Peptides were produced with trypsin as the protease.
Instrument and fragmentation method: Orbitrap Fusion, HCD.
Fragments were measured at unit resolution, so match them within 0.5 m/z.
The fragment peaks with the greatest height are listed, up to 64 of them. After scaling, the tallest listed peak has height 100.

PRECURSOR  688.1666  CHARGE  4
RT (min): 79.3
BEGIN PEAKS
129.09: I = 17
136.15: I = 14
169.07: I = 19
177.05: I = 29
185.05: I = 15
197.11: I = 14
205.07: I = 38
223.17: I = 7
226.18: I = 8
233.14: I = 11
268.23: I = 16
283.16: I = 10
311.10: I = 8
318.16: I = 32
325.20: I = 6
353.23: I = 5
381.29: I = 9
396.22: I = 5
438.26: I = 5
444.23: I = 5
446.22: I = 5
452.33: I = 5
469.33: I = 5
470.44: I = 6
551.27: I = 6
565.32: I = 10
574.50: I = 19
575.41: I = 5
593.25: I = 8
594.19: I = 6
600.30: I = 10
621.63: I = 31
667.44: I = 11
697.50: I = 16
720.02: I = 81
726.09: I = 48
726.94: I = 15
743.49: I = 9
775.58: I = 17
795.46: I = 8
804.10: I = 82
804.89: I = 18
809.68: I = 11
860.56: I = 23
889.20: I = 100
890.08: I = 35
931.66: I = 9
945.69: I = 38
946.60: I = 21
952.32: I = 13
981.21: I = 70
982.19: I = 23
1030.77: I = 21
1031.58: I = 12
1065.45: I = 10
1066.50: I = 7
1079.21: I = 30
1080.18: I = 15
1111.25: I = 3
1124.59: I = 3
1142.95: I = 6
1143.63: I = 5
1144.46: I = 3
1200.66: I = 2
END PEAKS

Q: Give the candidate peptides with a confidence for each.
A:
1. GFLFGAPVALGLGVGFVPVRKPGKLPR, firm, 99%

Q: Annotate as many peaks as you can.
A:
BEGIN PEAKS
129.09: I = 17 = none
136.15: I = 14 = none
169.07: I = 19 = none
177.05: I = 29 = a2
185.05: I = 15 = none
197.11: I = 14 = none
205.07: I = 38 = b2
223.17: I = 7 = none
226.18: I = 8 = none
233.14: I = 11 = none
268.23: I = 16 = none
283.16: I = 10 = none
311.10: I = 8 = none
318.16: I = 32 = b3
325.20: I = 6 = none
353.23: I = 5 = none
381.29: I = 9 = none
396.22: I = 5 = none
438.26: I = 5 = none
444.23: I = 5 = none
446.22: I = 5 = none
452.33: I = 5 = none
469.33: I = 5 = none
470.44: I = 6 = none
551.27: I = 6 = none
565.32: I = 10 = none
574.50: I = 19 = y10++ or y16+++
575.41: I = 5 = none
593.25: I = 8 = b6
594.19: I = 6 = none
600.30: I = 10 = none
621.63: I = 31 = none
667.44: I = 11 = y6
697.50: I = 16 = y12++
720.02: I = 81 = y21+++
726.09: I = 48 = y13++
726.94: I = 15 = none
743.49: I = 9 = b16-H2O++ or y22+++
775.58: I = 17 = y14++
795.46: I = 8 = y7
804.10: I = 82 = y15++
804.89: I = 18 = none
809.68: I = 11 = none
860.56: I = 23 = b9 or y16++
889.20: I = 100 = y17++
890.08: I = 35 = none
931.66: I = 9 = none
945.69: I = 38 = y18++
946.60: I = 21 = none
952.32: I = 13 = none
981.21: I = 70 = y19++
982.19: I = 23 = none
1030.77: I = 21 = y20++ or b11
1031.58: I = 12 = none
1065.45: I = 10 = none
1066.50: I = 7 = none
1079.21: I = 30 = y21++
1080.18: I = 15 = none
1111.25: I = 3 = none
1124.59: I = 3 = none
1142.95: I = 6 = none
1143.63: I = 5 = b12
1144.46: I = 3 = b12 M+1
1200.66: I = 2 = b13
END PEAKS

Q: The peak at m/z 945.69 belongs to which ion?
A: Peak m/z 945.69 -> y18++: the last 18 residues (LGLGVGFVPVRKPGKLPR), charge 2+.

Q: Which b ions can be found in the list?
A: b2, b3, b6, b12 and b13.

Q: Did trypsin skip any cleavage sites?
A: 2, located after R20 and K24.

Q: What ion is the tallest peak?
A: m/z 889.20: y17++, the last 17 residues (GLGVGFVPVRKPGKLPR), charge 2+.